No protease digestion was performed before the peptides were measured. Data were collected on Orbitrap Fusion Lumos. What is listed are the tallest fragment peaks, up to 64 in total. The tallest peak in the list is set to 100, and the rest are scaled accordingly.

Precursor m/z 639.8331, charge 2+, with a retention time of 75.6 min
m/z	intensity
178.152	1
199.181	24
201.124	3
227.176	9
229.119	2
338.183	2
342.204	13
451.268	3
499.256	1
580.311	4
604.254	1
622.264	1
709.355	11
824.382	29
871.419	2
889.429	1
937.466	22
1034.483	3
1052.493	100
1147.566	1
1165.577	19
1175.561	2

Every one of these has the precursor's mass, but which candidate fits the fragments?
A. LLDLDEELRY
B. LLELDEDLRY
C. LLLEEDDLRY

LLDLDEELRY, candidate A. In terms of matched b and y ions, the counts are 10 for A, 5 for B and 5 for C.

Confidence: 99%
Fragment assignments: 199.181 a2; 201.124 internal-LD-CO; 227.176 b2; 229.119 internal-LD; 338.183 y2; 342.204 b3; 451.268 y3; 580.311 y4; 709.355 y5; 824.382 y6; 937.466 y7; 1034.483 y8-H2O; 1052.493 y8; 1147.566 y9-H2O; 1165.577 y9